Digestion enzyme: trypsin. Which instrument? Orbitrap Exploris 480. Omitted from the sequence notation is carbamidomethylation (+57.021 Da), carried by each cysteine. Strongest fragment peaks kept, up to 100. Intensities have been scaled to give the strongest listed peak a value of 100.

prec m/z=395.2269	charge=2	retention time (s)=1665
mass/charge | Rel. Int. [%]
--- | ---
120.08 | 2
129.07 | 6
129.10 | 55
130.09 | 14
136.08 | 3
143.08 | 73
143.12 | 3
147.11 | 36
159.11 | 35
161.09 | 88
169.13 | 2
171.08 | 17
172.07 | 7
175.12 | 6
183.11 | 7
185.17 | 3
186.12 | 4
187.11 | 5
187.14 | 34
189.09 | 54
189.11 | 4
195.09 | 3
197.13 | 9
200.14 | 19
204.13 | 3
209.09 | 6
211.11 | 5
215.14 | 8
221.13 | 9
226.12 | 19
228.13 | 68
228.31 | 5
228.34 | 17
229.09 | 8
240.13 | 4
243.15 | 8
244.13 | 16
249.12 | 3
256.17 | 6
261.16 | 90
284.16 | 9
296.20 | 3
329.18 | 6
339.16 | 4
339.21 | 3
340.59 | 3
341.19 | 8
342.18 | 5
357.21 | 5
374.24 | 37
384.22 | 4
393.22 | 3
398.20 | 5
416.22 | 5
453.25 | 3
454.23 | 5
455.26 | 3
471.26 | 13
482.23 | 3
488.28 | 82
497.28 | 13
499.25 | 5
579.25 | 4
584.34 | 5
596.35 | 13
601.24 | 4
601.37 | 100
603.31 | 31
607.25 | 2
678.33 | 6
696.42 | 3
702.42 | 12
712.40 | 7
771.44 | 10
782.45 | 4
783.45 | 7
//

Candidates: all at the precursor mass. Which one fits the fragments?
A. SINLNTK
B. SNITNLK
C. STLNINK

Option C.

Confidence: 99%
Ion assignments: y1-H2O at 129.10; y1-NH3 at 130.09; y1 at 147.11; a2 at 161.09; b2-H2O at 171.08; TL-CO internal at 187.14; b2 at 189.09; TL-H2O internal at 197.13; LN-CO internal at 200.14; TL internal at 215.14; LN internal at 228.13; y2-H2O at 243.15; y2-NH3 at 244.13; y2 at 261.16; b3-H2O at 284.16; TLN internal at 329.18; y3-NH3 at 357.21; y3 at 374.24; b4-H2O at 398.20; b4 at 416.22; LNIN internal at 455.26; y4-NH3 at 471.26; y4 at 488.28; y5-NH3 at 584.34; y5 at 601.37; y6 at 702.42